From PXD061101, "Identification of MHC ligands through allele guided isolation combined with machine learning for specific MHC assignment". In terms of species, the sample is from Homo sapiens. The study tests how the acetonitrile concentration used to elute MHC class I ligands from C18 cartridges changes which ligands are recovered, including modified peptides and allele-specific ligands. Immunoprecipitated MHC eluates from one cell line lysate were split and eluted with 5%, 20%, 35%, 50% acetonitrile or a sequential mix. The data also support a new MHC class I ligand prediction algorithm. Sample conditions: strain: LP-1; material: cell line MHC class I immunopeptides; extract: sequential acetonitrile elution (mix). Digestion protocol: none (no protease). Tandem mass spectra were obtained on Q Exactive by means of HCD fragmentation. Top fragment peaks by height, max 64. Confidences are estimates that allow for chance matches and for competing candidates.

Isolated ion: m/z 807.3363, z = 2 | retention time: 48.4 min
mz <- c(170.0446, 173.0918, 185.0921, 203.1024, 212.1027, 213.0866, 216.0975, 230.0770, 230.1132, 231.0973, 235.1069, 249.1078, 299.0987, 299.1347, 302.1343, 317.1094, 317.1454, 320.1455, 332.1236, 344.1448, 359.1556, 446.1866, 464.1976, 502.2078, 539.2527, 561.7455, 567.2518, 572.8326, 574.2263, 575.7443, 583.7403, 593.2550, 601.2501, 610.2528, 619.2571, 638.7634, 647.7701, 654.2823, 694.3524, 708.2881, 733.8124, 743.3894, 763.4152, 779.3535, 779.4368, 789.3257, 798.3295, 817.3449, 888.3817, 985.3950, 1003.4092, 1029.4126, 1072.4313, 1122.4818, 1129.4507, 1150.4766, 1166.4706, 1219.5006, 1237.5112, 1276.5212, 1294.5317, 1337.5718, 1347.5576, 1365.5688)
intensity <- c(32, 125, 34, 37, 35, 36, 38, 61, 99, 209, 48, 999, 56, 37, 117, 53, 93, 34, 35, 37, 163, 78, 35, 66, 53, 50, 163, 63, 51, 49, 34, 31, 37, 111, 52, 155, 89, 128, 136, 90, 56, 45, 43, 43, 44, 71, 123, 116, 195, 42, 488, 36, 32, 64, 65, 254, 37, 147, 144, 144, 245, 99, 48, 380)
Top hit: DNSLHSYADFSGATE - very high
Matched intensity: 86%
Backbone bonds with an ion: 12 of 14
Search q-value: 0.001
Source protein: Peptide-N(4)-(N-acetyl-beta-glucosaminyl)asparagine amidase (NGLY1, Q96IV0)
Location: 597-611
Measured neutral mass: 1612.658 Da
Stretches of unproven order: D1-N2, L4-H5
Annotation: y2 (249.1078) | b9 (1003.4092) | b13 (1365.5688) | b10 (1150.4766) | b12 (1294.5317) | y2-H2O (231.0973) | b8 (888.3817) | b5 (567.2518) | y4-H2O (359.1556) | b12-H2O^2 (638.7634) | b11-H2O (1219.5006) | b12-H2O (1276.5212) | b11 (1237.5112) | b6 (654.2823) | internal AT (173.0918) | precursor-H2O^2 (798.3295) | y3-H2O (302.1343) | b7 (817.3449) | b11-H2O^2 (610.2528) | a13 (1337.5718) | internal GAT (230.1132) | internal SGAT (317.1454) | y7-H2O (708.2881) | b12^2 (647.7701) | y5-H2O (446.1866) | b9^2 (502.2078) | a10 (1122.4818) | b2 (230.0770) | b14^2 (733.8124) | b3-H2O (299.0987) | b3 (317.1094) | a5 (539.2527) | b11^2 (619.2571) | b10^2 (575.7443) | b13-H2O (1347.5576) | internal YA (235.1069) | b9-H2O (985.3950) | internal SGA (216.0975) | y11-H2O (1166.4706) | y10-H2O (1029.4126) | y5 (464.1976) | internal GAT-H2O (212.1027) | y3 (320.1455) | y11-H2O^2 (583.7403) | y6-H2O (593.2550)